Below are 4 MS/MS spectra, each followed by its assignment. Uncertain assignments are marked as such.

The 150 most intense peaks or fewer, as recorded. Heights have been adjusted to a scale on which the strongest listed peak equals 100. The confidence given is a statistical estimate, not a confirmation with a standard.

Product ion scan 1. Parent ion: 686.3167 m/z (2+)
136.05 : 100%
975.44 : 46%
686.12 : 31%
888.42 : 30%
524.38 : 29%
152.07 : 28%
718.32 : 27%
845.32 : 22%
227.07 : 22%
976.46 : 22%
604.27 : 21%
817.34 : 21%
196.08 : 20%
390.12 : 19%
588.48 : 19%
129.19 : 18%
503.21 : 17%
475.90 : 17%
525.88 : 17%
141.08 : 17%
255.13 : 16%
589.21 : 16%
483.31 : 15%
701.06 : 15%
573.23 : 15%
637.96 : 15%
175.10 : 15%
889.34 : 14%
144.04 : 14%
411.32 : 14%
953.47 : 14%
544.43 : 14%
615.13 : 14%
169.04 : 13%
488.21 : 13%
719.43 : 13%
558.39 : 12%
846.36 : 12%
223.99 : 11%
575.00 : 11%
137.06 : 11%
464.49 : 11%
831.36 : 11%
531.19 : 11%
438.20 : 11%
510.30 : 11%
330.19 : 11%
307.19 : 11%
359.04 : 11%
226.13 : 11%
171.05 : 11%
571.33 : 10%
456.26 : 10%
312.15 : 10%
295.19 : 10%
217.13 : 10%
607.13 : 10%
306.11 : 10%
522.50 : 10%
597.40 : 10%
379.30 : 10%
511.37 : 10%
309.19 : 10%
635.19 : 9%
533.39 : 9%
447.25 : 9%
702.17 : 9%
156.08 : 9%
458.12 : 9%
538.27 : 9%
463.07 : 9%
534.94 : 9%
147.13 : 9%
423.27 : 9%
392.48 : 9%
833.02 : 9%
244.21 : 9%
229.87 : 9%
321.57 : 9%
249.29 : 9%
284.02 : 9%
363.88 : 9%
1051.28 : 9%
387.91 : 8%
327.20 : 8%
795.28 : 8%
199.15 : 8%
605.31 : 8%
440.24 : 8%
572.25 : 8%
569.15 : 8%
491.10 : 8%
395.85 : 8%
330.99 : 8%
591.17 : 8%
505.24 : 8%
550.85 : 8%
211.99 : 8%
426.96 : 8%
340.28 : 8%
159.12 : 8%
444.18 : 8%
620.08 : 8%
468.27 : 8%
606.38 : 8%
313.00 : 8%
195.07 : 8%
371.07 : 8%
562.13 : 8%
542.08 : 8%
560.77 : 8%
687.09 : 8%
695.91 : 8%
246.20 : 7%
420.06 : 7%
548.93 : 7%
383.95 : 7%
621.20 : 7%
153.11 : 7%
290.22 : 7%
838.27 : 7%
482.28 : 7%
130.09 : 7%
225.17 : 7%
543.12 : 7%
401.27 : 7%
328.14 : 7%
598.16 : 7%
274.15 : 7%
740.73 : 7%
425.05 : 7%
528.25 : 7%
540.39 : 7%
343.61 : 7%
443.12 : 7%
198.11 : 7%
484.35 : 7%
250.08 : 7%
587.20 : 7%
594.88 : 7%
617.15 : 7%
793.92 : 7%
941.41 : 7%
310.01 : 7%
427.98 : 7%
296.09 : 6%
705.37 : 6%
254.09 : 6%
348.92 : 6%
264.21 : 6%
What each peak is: {"975.44": "y9", "888.42": "y8", "718.32": "y6", "976.46": "y9 13C", "604.27": "y5", "390.12": "y3", "503.21": "y4", "175.10": "y1", "889.34": "y8 13C", "719.43": "y6 13C", "831.36": "y7", "171.05": "b2-H3PO4", "605.31": "y5 13C", "443.12": "b5-H3PO4"}
Proposed sequence: TS[Phospho]QSGLNTLSQR
Confidence in the match: 50%
Also possible: T[Phospho]SQSGLNTLSQR (45%)
Localization is not certain.
Neutral mass: 1370.619 Da

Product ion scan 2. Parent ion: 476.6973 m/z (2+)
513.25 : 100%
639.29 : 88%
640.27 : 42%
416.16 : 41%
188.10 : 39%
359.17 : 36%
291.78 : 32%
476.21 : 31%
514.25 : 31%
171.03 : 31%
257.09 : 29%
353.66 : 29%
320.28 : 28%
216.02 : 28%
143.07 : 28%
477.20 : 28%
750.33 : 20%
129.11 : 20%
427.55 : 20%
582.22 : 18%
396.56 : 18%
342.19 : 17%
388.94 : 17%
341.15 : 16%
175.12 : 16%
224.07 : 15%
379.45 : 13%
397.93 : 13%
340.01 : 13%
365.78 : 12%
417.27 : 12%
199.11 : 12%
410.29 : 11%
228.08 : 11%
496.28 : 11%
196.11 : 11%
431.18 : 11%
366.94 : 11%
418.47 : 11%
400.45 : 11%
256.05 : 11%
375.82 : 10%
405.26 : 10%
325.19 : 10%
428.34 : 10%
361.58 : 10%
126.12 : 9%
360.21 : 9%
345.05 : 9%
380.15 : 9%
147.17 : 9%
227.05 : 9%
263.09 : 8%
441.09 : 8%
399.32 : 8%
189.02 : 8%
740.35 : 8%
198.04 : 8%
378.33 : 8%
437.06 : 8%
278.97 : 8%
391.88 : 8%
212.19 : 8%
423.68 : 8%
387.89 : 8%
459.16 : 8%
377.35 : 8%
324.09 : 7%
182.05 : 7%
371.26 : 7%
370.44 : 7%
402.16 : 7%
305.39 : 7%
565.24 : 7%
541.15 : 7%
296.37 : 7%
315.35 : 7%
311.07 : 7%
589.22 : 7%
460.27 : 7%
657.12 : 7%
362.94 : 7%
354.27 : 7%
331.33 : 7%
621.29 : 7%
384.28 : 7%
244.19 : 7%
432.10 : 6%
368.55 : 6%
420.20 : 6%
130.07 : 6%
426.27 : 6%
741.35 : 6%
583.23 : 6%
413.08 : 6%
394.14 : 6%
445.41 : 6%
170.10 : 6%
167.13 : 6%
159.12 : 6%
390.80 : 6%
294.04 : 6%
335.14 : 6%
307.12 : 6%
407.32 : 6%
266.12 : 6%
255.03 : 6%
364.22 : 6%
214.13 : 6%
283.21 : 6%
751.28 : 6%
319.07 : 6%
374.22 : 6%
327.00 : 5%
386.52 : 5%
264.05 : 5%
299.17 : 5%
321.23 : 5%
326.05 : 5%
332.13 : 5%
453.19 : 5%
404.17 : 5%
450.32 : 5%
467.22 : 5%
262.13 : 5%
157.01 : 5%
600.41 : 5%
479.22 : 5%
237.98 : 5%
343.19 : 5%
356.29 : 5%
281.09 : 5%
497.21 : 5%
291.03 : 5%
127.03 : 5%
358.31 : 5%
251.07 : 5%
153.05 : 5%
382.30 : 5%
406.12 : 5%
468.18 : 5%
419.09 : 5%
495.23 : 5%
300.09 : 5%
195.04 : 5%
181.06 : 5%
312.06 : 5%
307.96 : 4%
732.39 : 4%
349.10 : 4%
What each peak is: {"513.25": "y5", "639.29": "y7-H3PO4", "640.27": "y7-H3PO4 13C", "416.16": "y4", "188.10": "a2", "359.17": "y3", "291.78": "y6-H3PO4^2", "514.25": "y5 13C", "257.09": "y5^2", "216.02": "b2", "582.22": "y6-H3PO4", "342.19": "y3-NH3 or b4-H3PO4", "175.12": "y1", "417.27": "y4 13C", "199.11": "b2-NH3", "496.28": "b6-H3PO4 or y5-NH3", "256.05": "b3-NH3", "360.21": "y3 13C", "740.35": "y8-H3PO4", "198.04": "b2-H2O", "583.23": "y6-H3PO4 13C", "262.13": "y2", "495.23": "y5-H2O"}
Proposed sequence: NTGS[Phospho]PGPSR
Confidence in the match: 99%
Modified residues: phosphorylation on S4
Formula: C34H58N13O17P
Neutral mass: 951.380 Da

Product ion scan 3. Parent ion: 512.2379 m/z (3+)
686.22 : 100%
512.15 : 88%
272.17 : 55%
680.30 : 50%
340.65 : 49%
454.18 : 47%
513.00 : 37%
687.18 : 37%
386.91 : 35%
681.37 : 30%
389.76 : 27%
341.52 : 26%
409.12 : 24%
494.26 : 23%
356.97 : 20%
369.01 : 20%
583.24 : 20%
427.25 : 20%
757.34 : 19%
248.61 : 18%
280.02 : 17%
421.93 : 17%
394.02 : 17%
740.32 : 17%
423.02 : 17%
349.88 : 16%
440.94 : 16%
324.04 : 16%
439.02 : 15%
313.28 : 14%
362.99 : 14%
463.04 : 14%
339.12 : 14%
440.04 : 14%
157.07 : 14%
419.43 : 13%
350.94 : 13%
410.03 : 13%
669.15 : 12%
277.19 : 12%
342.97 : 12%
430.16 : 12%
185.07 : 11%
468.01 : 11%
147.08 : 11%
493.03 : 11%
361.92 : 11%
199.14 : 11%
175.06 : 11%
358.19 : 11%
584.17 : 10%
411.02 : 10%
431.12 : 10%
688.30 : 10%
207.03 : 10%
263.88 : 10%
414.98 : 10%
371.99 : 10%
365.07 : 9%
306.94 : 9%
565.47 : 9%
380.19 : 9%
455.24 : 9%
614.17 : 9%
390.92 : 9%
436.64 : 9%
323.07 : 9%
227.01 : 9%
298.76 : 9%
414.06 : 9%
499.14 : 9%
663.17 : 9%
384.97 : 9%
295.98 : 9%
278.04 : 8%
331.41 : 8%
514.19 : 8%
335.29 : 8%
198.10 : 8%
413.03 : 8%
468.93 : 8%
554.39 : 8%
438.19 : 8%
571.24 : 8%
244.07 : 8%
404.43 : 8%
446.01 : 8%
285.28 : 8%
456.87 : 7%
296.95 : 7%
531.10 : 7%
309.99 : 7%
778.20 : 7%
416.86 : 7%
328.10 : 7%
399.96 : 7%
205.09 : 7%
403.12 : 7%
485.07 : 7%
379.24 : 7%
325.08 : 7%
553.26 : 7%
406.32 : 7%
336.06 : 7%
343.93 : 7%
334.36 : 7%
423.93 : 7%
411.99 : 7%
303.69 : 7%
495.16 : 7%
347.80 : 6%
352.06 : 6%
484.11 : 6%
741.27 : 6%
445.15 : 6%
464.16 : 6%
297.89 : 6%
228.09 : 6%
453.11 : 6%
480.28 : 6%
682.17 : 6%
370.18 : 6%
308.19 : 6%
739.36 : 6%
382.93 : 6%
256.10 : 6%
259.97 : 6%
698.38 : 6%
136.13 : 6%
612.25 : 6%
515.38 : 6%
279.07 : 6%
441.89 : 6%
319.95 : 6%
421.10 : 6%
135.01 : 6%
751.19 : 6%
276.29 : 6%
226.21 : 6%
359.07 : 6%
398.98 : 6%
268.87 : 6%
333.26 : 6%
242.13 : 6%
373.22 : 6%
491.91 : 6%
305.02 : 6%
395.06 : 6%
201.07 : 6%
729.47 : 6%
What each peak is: {"686.22": "b7", "272.17": "y2", "340.65": "y6-H3PO4^2", "454.18": "y4-H3PO4", "687.18": "b7 13C", "583.24": "b12-H3PO4^2 or y5-H3PO4", "427.25": "b4", "757.34": "b8", "313.28": "b3", "157.07": "y1-H2O or b3^2", "175.06": "y1", "455.24": "y4-H3PO4 13C", "571.24": "b6", "256.10": "b2"}
Proposed sequence: RVGNSGDAPELS[Phospho]PR
Confidence in the match: 99%
Modified residues: phosphorylation on S12
Formula: C59H100N21O25P
Neutral mass: 1533.692 Da

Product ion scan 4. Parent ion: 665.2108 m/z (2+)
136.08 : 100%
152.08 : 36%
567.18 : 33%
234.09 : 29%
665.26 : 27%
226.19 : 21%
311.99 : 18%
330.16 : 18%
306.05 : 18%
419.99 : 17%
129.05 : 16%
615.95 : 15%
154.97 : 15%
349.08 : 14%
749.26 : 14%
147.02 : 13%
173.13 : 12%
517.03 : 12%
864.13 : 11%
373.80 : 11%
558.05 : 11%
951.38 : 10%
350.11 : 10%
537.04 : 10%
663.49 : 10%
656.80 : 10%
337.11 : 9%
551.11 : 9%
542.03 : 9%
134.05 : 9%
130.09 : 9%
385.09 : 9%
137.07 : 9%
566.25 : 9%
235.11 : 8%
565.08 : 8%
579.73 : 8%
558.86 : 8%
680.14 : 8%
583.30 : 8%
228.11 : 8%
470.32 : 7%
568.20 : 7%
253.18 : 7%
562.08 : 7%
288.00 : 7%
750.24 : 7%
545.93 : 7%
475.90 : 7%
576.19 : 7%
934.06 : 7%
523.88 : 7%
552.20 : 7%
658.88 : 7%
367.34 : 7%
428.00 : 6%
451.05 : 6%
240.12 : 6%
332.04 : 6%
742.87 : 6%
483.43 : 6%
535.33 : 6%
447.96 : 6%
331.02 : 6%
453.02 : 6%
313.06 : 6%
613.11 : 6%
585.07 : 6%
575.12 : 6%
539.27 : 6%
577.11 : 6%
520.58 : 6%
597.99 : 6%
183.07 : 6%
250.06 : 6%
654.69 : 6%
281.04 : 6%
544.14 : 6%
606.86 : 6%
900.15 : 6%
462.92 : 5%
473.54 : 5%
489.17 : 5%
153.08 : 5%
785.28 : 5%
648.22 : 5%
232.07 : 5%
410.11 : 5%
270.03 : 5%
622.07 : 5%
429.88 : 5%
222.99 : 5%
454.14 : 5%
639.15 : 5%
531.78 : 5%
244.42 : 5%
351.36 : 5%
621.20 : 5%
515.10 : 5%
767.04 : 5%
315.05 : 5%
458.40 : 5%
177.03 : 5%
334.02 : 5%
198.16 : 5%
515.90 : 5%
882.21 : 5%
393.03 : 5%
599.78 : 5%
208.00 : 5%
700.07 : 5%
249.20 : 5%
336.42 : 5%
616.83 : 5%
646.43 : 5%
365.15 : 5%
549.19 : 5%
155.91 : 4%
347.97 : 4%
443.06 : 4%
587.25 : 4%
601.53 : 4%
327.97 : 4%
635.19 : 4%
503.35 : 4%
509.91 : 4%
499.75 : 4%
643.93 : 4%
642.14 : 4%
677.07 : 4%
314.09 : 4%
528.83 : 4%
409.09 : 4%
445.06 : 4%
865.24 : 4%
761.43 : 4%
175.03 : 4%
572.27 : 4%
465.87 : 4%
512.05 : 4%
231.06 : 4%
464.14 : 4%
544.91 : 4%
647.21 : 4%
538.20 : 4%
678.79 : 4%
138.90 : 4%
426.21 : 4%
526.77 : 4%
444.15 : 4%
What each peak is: {"234.09": "y2", "129.05": "y1-H2O", "349.08": "y3", "749.26": "y7-H3PO4", "147.02": "y1", "864.13": "y8-H3PO4", "951.38": "y9-H3PO4", "551.11": "y5", "385.09": "b4-H3PO4", "750.24": "y7-H3PO4 13C", "183.07": "b2-H3PO4", "281.04": "b2", "270.03": "b3-H3PO4", "865.24": "y8-H3PO4 13C"}
Proposed sequence: S[Phospho]LSDS[Phospho]ESDDSK
Confidence in the match: 70%
Also possible: S[Phospho]LS[Phospho]DSESDDSK (25%)
Localization is not certain.
Neutral mass: 1328.407 Da

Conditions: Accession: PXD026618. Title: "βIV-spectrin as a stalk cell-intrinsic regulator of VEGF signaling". Sample: Mus musculus. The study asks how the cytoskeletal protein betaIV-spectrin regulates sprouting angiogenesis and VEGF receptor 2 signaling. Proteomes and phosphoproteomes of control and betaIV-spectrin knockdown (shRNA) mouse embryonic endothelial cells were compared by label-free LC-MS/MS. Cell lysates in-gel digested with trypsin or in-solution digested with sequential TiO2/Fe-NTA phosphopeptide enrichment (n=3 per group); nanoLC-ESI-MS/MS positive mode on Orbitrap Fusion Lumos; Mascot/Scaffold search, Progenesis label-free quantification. Instrument = Orbitrap Fusion Lumos. Fragments were measured at unit resolution, so match them within 0.5 m/z.